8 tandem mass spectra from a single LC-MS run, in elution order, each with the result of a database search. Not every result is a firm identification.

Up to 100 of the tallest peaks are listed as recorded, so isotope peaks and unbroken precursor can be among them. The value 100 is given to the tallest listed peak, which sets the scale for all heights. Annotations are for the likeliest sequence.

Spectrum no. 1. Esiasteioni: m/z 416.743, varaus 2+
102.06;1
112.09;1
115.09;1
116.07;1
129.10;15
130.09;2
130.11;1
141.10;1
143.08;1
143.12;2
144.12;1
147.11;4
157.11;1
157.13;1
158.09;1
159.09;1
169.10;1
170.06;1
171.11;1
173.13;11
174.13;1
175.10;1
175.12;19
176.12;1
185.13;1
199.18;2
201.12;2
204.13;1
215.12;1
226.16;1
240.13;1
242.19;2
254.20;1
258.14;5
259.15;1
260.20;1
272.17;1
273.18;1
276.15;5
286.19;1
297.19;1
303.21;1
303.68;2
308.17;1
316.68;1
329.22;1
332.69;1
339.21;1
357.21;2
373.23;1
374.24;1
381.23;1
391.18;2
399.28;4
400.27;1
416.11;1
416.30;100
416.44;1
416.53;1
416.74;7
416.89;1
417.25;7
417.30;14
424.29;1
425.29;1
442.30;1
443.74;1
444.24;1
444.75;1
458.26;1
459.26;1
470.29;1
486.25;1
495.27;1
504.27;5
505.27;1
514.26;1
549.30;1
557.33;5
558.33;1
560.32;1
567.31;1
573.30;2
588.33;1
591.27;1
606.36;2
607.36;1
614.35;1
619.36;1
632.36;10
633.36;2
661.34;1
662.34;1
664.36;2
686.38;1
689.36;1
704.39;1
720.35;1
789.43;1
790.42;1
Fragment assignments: y1 at 147.11, y2 at 276.15, y3 at 391.18, y4 at 504.27, y5 at 632.36, y5++ at 316.68, y6++ at 373.23, b2 at 201.12, b3 at 329.22, b4 at 442.30, b5 at 557.33, y1-H2O at 129.10, y1-NH3 at 130.09, y2-H2O at 258.14, y4-H2O at 486.25, y5-H2O at 614.35, y5-NH3++ at 308.17, b4-H2O at 424.29, a2 at 173.13, p++ at 416.74, int. KLD at 357.21, immonium E at 102.06, y1-H2O isotope at 130.11, a2 isotope at 174.13, y2-H2O isotope at 259.15, y4 isotope at 505.27, b5 isotope at 558.33, y5 isotope at 633.36
Peptide call: SLKLDEK
Confidence in the match: near certain
Elemental formula: C36H65N9O13; Intensity explained: 31%; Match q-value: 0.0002; Neutral mass: 831.471 Da

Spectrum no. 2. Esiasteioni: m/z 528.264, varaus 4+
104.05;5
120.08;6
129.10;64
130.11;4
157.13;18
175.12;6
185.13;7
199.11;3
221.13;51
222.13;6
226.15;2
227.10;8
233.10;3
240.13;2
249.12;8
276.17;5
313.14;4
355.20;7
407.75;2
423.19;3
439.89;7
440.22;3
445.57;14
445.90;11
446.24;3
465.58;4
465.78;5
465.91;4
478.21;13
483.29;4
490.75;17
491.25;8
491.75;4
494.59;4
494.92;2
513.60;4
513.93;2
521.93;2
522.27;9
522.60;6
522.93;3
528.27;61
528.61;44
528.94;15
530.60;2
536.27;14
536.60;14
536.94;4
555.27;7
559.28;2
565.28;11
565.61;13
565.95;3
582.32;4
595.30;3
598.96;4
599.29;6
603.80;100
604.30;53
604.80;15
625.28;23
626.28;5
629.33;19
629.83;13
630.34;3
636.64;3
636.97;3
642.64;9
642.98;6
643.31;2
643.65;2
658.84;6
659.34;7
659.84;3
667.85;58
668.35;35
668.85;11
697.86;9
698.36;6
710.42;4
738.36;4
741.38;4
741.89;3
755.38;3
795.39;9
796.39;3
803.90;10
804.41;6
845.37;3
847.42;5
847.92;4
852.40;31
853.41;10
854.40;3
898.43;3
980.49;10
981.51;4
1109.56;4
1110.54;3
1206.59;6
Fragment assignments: y1 at 175.12, y7++ at 407.75, y12++ at 629.33, y13++ at 697.86, y13+++ at 465.58, y14++ at 755.38, y15++ at 803.90, y15+++ at 536.27, y16++ at 847.42, y16+++ at 565.28, y17+++ at 598.96, y18+++ at 642.64, b2 at 185.13, y15-NH3++ at 795.39, a2 at 157.13, immonium M at 104.05, y13+++ isotope at 465.91, y15+++ isotope at 536.60, y15+++ 2nd isotope at 536.94, y16+++ isotope at 565.61, y16+++ 2nd isotope at 565.95, y17+++ isotope at 599.29, y12++ isotope at 629.83, y12++ 2nd isotope at 630.34, y18+++ isotope at 642.98, y18+++ 2nd isotope at 643.31, y18+++ 3rd isotope at 643.65, y13++ isotope at 698.36, y15++ isotope at 804.41, y16++ isotope at 847.92
Peptide call: AIMTSPDHPSGSDRLAEAVR
Confidence in the match: near certain
Elemental formula: C87H144N28O31S; Intensity explained: 21%; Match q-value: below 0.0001; Neutral mass: 2109.027 Da

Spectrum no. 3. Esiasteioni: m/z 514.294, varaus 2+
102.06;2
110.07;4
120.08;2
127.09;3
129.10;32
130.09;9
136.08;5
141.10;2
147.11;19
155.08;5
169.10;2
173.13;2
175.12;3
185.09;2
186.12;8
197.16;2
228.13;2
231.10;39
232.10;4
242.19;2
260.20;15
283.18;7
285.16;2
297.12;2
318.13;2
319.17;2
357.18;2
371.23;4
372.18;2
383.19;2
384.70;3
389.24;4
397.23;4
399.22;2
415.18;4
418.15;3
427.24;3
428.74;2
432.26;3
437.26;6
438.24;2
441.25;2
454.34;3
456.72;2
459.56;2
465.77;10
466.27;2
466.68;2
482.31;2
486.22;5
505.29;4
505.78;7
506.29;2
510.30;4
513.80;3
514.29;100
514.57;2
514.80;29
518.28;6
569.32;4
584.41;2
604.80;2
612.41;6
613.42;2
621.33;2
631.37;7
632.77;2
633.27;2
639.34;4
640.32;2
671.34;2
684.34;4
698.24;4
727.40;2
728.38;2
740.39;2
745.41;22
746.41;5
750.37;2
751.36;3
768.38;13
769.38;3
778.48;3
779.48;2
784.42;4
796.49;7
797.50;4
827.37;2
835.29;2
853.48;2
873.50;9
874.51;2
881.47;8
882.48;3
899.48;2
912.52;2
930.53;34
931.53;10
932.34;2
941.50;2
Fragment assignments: y1 at 147.11, y6 at 745.41, y8 at 899.48, b2 at 186.12, b3 at 283.18, b8 at 881.47, y1-H2O at 129.10, y1-NH3 at 130.09, y6-H2O at 727.40, y6-NH3 at 728.38, b2-NH3 at 169.10, a8 at 853.48, p-H2O++ at 505.29, p-NH3++ at 505.78, p++ at 514.29, immonium E at 102.06, p-NH3++ isotope at 506.29, p++ isotope at 514.80, y6 isotope at 746.41, b8 isotope at 882.48
Peptide call: KGPCRIPEK
Confidence in the match: long shot
Neutral mass: 1026.573 Da

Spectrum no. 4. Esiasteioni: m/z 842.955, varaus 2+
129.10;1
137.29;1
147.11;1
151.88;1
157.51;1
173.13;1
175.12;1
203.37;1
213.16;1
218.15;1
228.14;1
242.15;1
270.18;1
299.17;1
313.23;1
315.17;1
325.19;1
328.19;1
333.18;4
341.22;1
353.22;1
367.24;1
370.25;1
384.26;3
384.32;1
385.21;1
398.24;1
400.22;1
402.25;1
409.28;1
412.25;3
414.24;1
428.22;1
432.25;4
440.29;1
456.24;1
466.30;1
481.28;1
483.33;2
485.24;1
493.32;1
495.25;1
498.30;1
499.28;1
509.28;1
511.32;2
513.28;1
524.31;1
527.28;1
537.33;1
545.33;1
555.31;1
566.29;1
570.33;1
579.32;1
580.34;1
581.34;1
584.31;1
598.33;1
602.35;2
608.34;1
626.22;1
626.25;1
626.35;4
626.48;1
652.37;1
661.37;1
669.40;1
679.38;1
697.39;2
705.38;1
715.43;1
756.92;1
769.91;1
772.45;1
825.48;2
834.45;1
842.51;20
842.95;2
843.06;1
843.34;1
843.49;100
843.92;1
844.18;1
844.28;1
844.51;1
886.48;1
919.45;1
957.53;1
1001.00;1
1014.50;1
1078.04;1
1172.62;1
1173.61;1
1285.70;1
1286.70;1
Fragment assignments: y1 at 147.11, y5 at 579.32, y8 at 886.48, y9 at 957.53, y11 at 1172.62, y12 at 1285.70, y14++ at 756.92, b4 at 400.22, b14++ at 705.38, b15++ at 769.91, y1-H2O at 129.10, y10-H2O++ at 527.28, p-NH3++ at 834.45, y12 isotope at 1286.70
Peptide call: GDKVITNAGLHGFVEK
Confidence in the match: very likely
Elemental formula: C75H121N21O23; Intensity explained: 2%; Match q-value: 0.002; Neutral mass: 1683.895 Da

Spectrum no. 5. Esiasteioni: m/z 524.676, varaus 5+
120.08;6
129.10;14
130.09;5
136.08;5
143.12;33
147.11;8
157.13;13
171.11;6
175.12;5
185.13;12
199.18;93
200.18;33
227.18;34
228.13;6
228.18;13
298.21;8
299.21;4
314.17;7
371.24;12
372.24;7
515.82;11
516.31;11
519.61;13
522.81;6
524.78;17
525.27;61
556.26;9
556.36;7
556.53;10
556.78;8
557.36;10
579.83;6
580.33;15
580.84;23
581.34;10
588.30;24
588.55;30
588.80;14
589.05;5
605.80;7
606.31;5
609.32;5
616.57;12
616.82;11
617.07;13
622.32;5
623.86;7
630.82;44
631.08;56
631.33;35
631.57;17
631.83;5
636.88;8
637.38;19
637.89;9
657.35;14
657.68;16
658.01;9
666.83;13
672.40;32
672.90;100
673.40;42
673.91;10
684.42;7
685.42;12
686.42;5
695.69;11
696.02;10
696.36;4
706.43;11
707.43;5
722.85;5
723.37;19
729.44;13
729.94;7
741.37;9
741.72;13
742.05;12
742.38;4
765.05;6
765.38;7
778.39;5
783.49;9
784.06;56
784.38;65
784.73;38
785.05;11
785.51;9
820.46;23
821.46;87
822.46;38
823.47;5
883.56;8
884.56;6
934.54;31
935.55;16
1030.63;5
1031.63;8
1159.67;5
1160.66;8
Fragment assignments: y1 at 147.11, y9++ at 522.81, y13+++ at 519.61, y17+++ at 657.35, y18+++ at 695.69, y19+++ at 741.37, y20+++ at 765.05, y21+++ at 784.06, b12++ at 605.80, b14++ at 722.85, y1-NH3 at 130.09, y6-H2O at 684.42, a2 at 129.10, immonium F at 120.08, immonium Y at 136.08, y17+++ isotope at 657.68, y18+++ isotope at 696.02, y18+++ 2nd isotope at 696.36, y19+++ isotope at 741.72, y19+++ 2nd isotope at 742.05, y19+++ 3rd isotope at 742.38, y20+++ isotope at 765.38
Peptide call: VGIGAHDERGAFYAMQTLRQLGTK
Confidence in the match: very likely
Elemental formula: C114H183N35O34S; Intensity explained: 14%; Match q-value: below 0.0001; Neutral mass: 2618.344 Da

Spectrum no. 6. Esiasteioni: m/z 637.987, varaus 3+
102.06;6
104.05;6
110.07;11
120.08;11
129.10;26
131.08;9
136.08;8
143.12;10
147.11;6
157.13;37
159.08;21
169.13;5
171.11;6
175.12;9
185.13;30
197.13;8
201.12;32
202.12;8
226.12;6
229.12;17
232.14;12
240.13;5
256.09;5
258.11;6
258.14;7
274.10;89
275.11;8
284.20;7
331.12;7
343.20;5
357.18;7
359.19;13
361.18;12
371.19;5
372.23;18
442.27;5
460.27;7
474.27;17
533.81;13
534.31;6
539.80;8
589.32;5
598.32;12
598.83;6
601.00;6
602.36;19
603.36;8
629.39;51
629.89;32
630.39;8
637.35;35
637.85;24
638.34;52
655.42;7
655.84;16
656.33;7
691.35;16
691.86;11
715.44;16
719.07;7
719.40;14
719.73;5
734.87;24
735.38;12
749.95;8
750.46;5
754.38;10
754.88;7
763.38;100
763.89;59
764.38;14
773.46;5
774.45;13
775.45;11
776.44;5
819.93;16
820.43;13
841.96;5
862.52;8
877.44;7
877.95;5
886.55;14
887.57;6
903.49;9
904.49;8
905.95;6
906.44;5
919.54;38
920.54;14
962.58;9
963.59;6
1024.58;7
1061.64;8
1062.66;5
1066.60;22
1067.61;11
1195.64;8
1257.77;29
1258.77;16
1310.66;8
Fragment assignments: y1 at 175.12, y2 at 232.14, y3 at 361.18, y4 at 474.27, y5 at 602.36, y6 at 715.44, y7 at 862.52, y8 at 919.54, y8++ at 460.27, y9 at 1066.60, y9++ at 533.81, y10 at 1195.64, y10++ at 598.32, y11 at 1310.66, y11++ at 655.84, y12++ at 691.35, y13++ at 734.87, y14++ at 763.38, y15++ at 819.93, y16++ at 877.44, y17++ at 905.95, b2 at 159.08, b3 at 274.10, y10-H2O++ at 589.32, y14-H2O++ at 754.38, b3-H2O at 256.09, a2 at 131.08, int. IG-CO at 143.12, int. IG at 171.11, int. DI-CO at 201.12, int. DI at 229.12, int. IGS-H2O at 240.13, int. IGS at 258.14, int. GSAD at 331.12, immonium E at 102.06, immonium F at 120.08, b3 isotope at 275.11, y9++ isotope at 534.31, y10++ isotope at 598.83, y12++ isotope at 691.86, y13++ isotope at 735.38, y14-H2O++ isotope at 754.88, y14++ isotope at 763.89, y14++ 2nd isotope at 764.38, y15++ isotope at 820.43, y16++ isotope at 877.95, y17++ isotope at 906.44, y8 isotope at 920.54, y9 isotope at 1067.61
Peptide call: TGDIGSADEFGFLKIEGR
Confidence in the match: near certain
Elemental formula: C84H130N22O29; Intensity explained: 55%; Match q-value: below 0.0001; Neutral mass: 1910.939 Da

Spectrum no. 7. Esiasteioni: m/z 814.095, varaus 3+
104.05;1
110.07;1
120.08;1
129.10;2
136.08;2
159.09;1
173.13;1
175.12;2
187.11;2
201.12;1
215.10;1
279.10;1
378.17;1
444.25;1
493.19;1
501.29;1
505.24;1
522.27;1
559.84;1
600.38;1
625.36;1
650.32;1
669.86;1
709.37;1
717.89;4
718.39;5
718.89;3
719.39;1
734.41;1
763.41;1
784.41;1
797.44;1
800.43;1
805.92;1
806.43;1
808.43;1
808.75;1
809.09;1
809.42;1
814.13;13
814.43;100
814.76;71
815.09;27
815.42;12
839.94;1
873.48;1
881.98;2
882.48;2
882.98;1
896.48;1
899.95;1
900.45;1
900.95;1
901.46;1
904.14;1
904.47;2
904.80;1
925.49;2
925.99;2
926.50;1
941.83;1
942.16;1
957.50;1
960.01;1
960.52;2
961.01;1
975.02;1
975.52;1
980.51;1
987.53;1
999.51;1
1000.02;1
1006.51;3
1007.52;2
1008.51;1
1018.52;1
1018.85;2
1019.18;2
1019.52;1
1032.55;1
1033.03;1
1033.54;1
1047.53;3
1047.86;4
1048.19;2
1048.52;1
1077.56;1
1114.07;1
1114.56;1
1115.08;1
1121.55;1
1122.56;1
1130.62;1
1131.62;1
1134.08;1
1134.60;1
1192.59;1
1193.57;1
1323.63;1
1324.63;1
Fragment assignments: y1 at 175.12, y4 at 522.27, y5 at 650.32, y6 at 763.41, y8 at 1006.51, y9 at 1121.55, y11 at 1323.63, b3 at 444.25, b13++ at 717.89, b17++ at 960.01, y4-NH3 at 505.24, b6-NH3 at 734.41, b9-NH3++ at 501.29, b13-NH3++ at 709.37, p-NH3+++ at 808.43, immonium M at 104.05, immonium Y at 136.08, immonium W at 159.09, b13++ isotope at 718.39, b13++ 2nd isotope at 718.89, b13++ 3rd isotope at 719.39, y8 isotope at 1007.52, y11 isotope at 1324.63
Peptide call: MRRPPIPGLVMADGWLQPYSR
Confidence in the match: near certain
Elemental formula: C110H174N32O27S2; Intensity explained: 10%; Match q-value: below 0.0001; Neutral mass: 2439.263 Da

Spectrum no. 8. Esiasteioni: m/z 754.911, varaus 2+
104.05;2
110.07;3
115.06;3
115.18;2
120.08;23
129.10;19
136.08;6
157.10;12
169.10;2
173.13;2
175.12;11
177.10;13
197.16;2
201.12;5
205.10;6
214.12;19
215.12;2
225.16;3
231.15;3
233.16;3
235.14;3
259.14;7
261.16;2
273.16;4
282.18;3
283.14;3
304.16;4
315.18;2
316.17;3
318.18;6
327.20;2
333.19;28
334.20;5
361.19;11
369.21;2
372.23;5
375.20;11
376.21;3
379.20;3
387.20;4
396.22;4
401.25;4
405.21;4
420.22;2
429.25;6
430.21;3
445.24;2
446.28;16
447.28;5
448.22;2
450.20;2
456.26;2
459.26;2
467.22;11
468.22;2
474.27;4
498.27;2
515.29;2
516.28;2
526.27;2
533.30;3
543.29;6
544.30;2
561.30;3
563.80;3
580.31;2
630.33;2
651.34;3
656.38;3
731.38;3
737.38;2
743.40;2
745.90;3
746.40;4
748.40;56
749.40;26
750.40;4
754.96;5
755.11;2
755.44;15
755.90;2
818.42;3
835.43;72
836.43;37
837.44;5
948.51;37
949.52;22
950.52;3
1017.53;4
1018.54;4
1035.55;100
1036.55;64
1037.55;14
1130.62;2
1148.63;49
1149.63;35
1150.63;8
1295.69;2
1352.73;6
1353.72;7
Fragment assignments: y1 at 175.12, y2 at 304.16, y3 at 467.22, y4 at 580.31, y5 at 651.34, y6 at 748.40, y7 at 835.43, y8 at 948.51, y9 at 1035.55, y10 at 1148.63, y11 at 1295.69, y12 at 1352.73, b2 at 157.10, b3 at 214.12, b4 at 361.19, b5 at 474.27, b6 at 561.30, y3-NH3 at 450.20, y6-NH3 at 731.38, y9-H2O at 1017.53, y10-H2O at 1130.62, b5-H2O at 456.26, b6-H2O at 543.29, b7-H2O at 656.38, b8-H2O at 743.40, a2 at 129.10, a4 at 333.19, a5 at 446.28, a6 at 533.30, p-H2O++ at 745.90, p-NH3++ at 746.40, int. PA at 169.10, int. LS-CO at 173.13, int. GF-CO at 177.10, int. LS at 201.12, int. GF at 205.10, int. FL-CO at 233.16, int. FL at 261.16, int. PAI at 282.18, int. GFL at 318.18, int. LSPA at 369.21, int. GFLS at 405.21, immonium F at 120.08, immonium Y at 136.08, b3 isotope at 215.12, a4 isotope at 334.20, a5 isotope at 447.28, y3 isotope at 468.22, b6-H2O isotope at 544.30, y6 isotope at 749.40, y6 2nd isotope at 750.40, y7 isotope at 836.43, y7 2nd isotope at 837.44, y8 isotope at 949.52, y8 2nd isotope at 950.52, y9-H2O isotope at 1018.54, y9 isotope at 1036.55, y9 2nd isotope at 1037.55, y10 isotope at 1149.63, y10 2nd isotope at 1150.63, y12 isotope at 1353.72
Peptide call: GVGFLSLSPAIYER
Confidence in the match: near certain
Elemental formula: C70H109N17O20; Intensity explained: 86%; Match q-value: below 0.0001; Neutral mass: 1507.807 Da

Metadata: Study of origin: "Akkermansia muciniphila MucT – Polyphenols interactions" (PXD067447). Sample source (organism): Akkermansia muciniphila ATCC BAA-835. Cell pellets lysed by sonication in Tris buffer, proteins reduced, alkylated and trypsin digested; peptides analysed by nanoLC-MS/MS on an nLC1000 with an Orbitrap Exploris 480. Experimental condition: strain: MucT (ATCC BAA-835); material: cells; medium: basal medium; treatment: vehicle control; time: 21 h. Cleavage enzyme: trypsin. Acquisition: HCD on Orbitrap Exploris 480.